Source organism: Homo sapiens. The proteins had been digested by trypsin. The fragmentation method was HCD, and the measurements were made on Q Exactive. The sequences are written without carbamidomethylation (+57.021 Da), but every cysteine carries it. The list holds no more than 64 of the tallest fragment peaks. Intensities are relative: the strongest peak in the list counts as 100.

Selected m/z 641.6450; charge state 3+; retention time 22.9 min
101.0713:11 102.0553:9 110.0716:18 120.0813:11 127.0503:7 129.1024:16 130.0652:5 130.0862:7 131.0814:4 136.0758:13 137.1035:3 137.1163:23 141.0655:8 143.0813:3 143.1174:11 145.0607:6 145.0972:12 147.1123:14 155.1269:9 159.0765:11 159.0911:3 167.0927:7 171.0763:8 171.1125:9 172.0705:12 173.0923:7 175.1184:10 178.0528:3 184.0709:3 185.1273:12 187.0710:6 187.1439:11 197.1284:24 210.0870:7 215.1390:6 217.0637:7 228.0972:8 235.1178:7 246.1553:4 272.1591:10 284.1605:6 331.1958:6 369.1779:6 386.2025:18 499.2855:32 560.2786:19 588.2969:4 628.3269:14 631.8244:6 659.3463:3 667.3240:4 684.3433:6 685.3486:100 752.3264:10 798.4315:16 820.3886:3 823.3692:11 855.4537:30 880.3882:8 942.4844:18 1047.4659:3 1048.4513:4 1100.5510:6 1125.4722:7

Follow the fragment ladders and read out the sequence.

A neutral mass of 1921.913 Da follows from the precursor at m/z 641.6450 with charge 3+.

Reading from the C-terminal end, the y series starts at water plus a proton (19.018):
y1 185.1273: +166.1095 = R(+10.01)
y2 272.1591: +87.0318 = S
y3 386.2025: +114.0434 = N
y4 499.2855: +113.0830 = L/I
y5 628.3269: +129.0414 = E
y6 685.3486: +57.0217 = G
y7 798.4315: +113.0829 = L/I
y8 855.4537: +57.0222 = G
y9 942.4844: +87.0307 = S
y11 1100.5510: +158.0666 = tentatively A + S, or G + T, order unknown
End of the y ladder to MH+: 822.37 = residues left unassigned

b series from the N-terminal end, starting value H+ (1.007):
b2 172.0705: +171.0632 = tentatively G + N, order unknown
b? 752.3264: +580.2559 = residues left unassigned
b? 823.3692: +71.0428 = A
b? 880.3882: +57.0190 = G
b? 1125.4722: +245.0840 = tentatively M + N, order unknown

Joining the ladders at b 880.3882 and y 942.4844: 101.06 = T

Result: <gap 171.0632><gap 580.2559>AGTSGLGELNSR[Label:13C(6)15N(4)], incomplete where a mass is shown. L stands for leucine or isoleucine, which have the same mass.

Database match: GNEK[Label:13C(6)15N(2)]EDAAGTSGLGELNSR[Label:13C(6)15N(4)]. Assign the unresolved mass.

Gap 171.0632 -> GN (171.064)
Gap 580.2559 -> EK[Label:13C(6)15N(2)]EDA (580.258)
The peptide's calculated mass is 1921.910 Da.

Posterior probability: 0.99
Peak identities: 102.0553 [imm. E], 127.0503 [int SG-H2O], 131.0814 [int GT-CO], 141.0655 [int GT-H2O], 143.0813 [int AA], 143.1174 [int GL-CO], 145.0607 [int SG], 159.0765 [int GT], 171.1125 [int GL], 172.0705 [b2], 185.1273 [y1], 187.0710 [int DA], 272.1591 [y2], 369.1779 [y3-NH3], 386.2025 [y3], 499.2855 [y4], 628.3269 [y5], 685.3486 [y6], 752.3264 [b7], 798.4315 [y7], 823.3692 [b8], 855.4537 [y8], 880.3882 [b9], 942.4844 [y9], 1100.5510 [y11], 1125.4722 [b12]